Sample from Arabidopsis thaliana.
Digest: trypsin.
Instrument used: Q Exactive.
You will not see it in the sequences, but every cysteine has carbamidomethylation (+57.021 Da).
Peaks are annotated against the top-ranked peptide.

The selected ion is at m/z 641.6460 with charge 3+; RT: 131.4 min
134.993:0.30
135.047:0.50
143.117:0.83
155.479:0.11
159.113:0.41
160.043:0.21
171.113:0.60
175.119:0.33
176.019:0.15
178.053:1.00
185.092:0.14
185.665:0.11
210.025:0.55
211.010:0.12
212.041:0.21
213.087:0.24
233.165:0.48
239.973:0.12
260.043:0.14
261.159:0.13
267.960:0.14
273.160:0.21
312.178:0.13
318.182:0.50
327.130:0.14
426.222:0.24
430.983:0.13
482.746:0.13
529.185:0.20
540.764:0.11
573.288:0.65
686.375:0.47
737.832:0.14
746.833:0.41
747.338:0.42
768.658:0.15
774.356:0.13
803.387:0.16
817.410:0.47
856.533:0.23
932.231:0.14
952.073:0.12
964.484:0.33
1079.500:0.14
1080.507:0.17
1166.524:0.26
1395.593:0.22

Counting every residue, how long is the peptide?
16 residues.

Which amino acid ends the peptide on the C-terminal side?
R (arginine).

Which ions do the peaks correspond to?
y(1) 175.119
y(2) 312.178
y(3) 426.222
y(4) 573.288
y(5) 686.375
y(6) 817.410
y(7) 964.484
y(7)²⁺ 482.746
y(8) 1079.500
y(9) 1166.524
y(11) 1395.593
y(12)²⁺ 746.833
y(13)²⁺ 803.387
b(2) 171.113
b(3) 318.182
y(12)-H2O²⁺ 737.832
a(2) 143.117
int(PD-CO) 185.092
int(PD) 213.087
int(FL-CO) 233.165
int(FL) 261.159
int(PDN) 327.130
int(PDNSD) 529.185
y(12)²⁺+i 747.338
y(8)+i 1080.507

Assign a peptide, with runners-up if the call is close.
AVFLPDNSDFMIFNHR
Estimated probability: 0.99

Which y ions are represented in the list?
y1, y2, y3, y4, y5, y6, y7, y8, y9, y11, y12 and y13.